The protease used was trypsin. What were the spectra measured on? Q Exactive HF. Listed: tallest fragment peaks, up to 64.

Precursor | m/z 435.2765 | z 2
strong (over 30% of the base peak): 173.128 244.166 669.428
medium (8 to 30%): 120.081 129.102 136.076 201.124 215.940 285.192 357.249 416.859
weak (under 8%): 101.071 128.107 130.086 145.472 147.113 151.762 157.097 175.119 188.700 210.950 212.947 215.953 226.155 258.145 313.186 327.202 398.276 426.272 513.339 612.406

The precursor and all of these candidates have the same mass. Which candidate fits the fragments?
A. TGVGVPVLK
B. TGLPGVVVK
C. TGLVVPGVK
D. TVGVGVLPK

Candidate D. Matched b and y ions by option: 3 for A, 1 for B, 1 for C and 8 for D.

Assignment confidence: 99%
Fragment ions: y1-18 = 129.102, y1-17 = 130.086, y1 = 147.113, internal-VG = 157.097, a2 = 173.128, b2 = 201.124, y2-18 = 226.155, y2 = 244.166, b3 = 258.145, internal-VGVG = 313.186, y3 = 357.249, parent-18(2+) = 426.272, y5 = 513.339, y6 = 612.406, y7 = 669.428